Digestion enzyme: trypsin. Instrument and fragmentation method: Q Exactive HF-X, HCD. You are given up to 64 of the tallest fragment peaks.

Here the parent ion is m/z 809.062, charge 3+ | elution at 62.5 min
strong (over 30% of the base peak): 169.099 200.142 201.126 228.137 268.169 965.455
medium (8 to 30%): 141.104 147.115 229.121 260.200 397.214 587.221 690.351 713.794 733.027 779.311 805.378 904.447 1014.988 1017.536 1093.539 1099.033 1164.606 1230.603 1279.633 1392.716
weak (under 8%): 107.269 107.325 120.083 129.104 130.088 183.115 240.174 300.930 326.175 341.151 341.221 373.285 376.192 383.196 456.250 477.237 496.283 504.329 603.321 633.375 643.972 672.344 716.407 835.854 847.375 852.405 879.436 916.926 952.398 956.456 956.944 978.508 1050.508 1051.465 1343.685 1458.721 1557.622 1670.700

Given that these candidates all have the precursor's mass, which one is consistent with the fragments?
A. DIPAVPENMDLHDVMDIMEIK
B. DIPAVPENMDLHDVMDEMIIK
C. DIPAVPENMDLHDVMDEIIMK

It's B: DIPAVPENMDLHDVMDEMIIK.

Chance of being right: 99%
Annotated peaks:
- 129.104: y1-H2O
- 130.088: y1-NH3
- 147.115: y1
- 201.126: a2
- 229.121: b2
- 260.200: y2
- 268.169: internal PAV
- 326.175: b3
- 341.151: internal PEN
- 373.285: y3
- 397.214: b4
- 496.283: b5
- 504.329: y4
- 587.221: internal PENMD
- 633.375: y5
- 672.344: y11++
- 733.027: y19+++
- 852.405: y14++
- 879.436: y7
- 916.926: y15++
- 956.456: y16-H2O++
- 956.944: y16-NH3++
- 965.455: y16++
- 978.508: y8
- 1014.988: y17++
- 1050.508: y18++
- 1093.539: y9
- 1099.033: y19++
- 1230.603: y10
- 1343.685: y11
- 1458.721: y12